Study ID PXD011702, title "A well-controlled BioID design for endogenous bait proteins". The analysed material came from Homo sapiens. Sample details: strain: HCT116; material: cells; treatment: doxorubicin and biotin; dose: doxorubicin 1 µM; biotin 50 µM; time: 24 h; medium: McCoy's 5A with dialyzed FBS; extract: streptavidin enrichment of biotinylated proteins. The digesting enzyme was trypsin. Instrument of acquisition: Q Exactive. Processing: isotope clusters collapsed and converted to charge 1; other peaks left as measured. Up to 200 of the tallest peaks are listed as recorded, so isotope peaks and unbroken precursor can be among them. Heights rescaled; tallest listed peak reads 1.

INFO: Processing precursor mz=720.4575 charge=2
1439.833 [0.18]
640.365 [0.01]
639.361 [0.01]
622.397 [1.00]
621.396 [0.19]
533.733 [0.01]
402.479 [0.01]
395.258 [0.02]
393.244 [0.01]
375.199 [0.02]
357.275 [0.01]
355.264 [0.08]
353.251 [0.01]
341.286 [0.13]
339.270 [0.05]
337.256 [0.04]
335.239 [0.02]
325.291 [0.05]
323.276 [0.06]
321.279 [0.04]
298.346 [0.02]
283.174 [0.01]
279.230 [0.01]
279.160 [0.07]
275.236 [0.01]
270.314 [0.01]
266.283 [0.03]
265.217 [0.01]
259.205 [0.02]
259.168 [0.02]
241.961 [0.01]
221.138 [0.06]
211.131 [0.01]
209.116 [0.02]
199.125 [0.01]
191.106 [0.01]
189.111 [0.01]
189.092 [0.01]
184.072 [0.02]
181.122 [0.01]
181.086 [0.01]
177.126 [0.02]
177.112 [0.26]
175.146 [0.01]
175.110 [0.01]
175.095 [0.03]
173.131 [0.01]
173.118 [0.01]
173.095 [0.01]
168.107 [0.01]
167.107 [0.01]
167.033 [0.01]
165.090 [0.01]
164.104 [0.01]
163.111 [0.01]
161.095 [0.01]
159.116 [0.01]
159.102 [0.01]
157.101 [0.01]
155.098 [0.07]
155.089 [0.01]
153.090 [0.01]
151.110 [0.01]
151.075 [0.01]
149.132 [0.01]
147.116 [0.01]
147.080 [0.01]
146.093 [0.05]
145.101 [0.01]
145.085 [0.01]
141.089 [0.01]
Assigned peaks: 393.244 [y3+], 622.397 [y5+]
Best match: AVKVHGLLKTFVK
Match confidence: 0.60
Alternatives: something else (0.40)
Observed mass: 1438.900 Da